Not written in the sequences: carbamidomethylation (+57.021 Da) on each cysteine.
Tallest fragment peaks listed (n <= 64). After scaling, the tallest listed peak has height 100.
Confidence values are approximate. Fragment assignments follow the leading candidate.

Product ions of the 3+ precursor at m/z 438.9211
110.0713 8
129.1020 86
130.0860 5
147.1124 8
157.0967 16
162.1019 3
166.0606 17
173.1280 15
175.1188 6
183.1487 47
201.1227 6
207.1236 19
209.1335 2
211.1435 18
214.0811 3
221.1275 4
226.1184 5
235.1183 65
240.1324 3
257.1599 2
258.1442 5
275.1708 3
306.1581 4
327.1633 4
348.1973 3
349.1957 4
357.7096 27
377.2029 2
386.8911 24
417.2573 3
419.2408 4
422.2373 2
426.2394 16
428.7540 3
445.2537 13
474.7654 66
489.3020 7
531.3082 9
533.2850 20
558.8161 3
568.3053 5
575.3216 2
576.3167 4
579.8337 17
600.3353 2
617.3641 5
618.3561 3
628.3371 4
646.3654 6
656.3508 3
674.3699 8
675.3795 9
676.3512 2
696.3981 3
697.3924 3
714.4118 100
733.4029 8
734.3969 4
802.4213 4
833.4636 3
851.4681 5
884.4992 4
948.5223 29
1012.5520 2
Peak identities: y_1 at 147.1124, y_2 at 275.1708, y_4 at 489.3020, y_5 at 617.3641, y_6 at 714.4118, y_6++ at 357.7096, y_7 at 851.4681, y_7++ at 426.2394, y_8 at 948.5223, y_8++ at 474.7654, y_9++ at 531.3082, y_10++ at 579.8337, y_10+++ at 386.8911, b_2 at 157.0967, y_1-NH3 at 130.0860, y_2-H2O at 257.1599, y_2-NH3 at 258.1442, y_5-NH3 at 600.3353, y_6-H2O at 696.3981, y_6-NH3 at 697.3924, y_6-NH3++ at 349.1957, y_7-H2O at 833.4636, b_11-NH3++ at 576.3167, a_2 at 129.1020, int PL-CO at 183.1487, int PH-CO at 207.1236, int PL at 211.1435, int PQ at 226.1184, int PH at 235.1183, int PQT at 327.1633, int PLPH at 445.2537, int PQTLQ at 568.3053, immonium H at 110.0713
Proposed peptides: {"GVPLPHPQTLQK": 0.99}
Calculated monoisotopic mass: 1313.7456 Da
Mass error: -3.1 ppm
Backbone bonds with an ion: 9 of 11
Observed mass: 1313.741 Da

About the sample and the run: The analysed material came from Homo sapiens. The experiment used HCD for fragmentation.